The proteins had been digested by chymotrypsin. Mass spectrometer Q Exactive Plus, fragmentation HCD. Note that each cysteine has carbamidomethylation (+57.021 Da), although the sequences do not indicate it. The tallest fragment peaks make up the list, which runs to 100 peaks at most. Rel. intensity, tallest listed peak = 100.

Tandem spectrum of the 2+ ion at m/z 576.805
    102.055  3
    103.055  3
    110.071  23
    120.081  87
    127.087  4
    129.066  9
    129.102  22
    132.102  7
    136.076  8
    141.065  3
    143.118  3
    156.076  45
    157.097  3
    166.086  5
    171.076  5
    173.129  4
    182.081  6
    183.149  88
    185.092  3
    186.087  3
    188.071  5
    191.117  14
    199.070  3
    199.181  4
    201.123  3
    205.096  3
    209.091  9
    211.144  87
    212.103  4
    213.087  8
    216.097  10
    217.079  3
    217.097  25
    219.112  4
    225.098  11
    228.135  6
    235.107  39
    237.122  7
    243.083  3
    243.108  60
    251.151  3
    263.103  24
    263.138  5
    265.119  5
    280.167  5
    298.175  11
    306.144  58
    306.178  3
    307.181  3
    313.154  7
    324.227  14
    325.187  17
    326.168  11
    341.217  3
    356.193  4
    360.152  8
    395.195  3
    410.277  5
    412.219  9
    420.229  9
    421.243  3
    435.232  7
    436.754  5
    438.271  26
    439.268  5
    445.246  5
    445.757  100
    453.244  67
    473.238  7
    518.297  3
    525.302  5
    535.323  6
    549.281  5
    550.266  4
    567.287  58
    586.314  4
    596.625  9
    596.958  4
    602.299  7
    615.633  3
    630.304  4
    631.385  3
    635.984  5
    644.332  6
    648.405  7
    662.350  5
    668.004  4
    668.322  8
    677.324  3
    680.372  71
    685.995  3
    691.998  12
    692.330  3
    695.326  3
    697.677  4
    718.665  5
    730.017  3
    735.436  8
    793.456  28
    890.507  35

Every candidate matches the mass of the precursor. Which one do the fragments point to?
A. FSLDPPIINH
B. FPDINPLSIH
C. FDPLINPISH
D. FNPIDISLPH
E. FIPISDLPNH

The answer is C.

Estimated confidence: very high, 99%
Ions assigned:
y1 156.076
y2 243.108
y3 356.193
y4 453.244
y5 567.287
y6 680.372
y7 793.456
y8 890.507
y8^2+ 445.757
b2 263.103
b3 360.152
b4 473.238
y2-18 225.098
y4-18 435.232
y5-18 549.281
y5-17 550.266
y8-18^2+ 436.754
a2 235.107
a4 445.246
internal IS-28 173.129
internal PL-28 183.149
internal DP-28 185.092
internal IS 201.123
internal PL 211.144
internal NP 212.103
internal DP 213.087
internal IN 228.135
internal PIS-18 280.167
internal PIS 298.175
internal PLI 324.227
internal INP 325.187
internal DPL 326.168
internal LIN 341.217
internal NPIS 412.219
internal PLIN 438.271
internal PLINP 535.323
internal PLINPI 648.405
Imm-H 110.071
Imm-F 120.081